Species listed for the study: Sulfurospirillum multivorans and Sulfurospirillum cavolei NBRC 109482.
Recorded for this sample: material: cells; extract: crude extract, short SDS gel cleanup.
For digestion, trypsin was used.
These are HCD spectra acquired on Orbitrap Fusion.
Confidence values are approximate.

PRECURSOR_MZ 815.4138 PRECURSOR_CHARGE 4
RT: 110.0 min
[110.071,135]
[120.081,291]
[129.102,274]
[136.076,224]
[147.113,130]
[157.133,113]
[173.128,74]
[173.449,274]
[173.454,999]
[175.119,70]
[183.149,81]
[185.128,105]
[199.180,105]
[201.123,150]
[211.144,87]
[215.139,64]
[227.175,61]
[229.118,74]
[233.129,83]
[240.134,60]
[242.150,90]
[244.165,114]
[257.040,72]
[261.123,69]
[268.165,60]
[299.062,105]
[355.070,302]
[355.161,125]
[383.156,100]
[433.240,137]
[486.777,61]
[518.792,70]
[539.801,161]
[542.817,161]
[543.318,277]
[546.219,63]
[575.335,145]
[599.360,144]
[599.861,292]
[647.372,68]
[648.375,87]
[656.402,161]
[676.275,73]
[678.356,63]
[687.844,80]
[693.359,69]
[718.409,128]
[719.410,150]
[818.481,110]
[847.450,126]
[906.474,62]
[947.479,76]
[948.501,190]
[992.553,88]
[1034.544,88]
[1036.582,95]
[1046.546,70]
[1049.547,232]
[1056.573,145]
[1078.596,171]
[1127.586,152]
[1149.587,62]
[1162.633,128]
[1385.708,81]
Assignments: y1 +K 147.113; y6 648.375; y7 +A 719.410; y8 +V 818.481; y10 +PY 1078.596; y10^2+ 539.801; y20^2+ 1127.586; y1-H2O 129.102; b4-NH3 383.156; b5-NH3 546.219; b6-H2O 676.275; internal GLP 268.165; Imm-H 110.071; Imm-F 120.081; Imm-Y 136.076
Best candidate: QGDVYMPITPMFHVHAWGLPYVATMLGVK (confidence 0.60)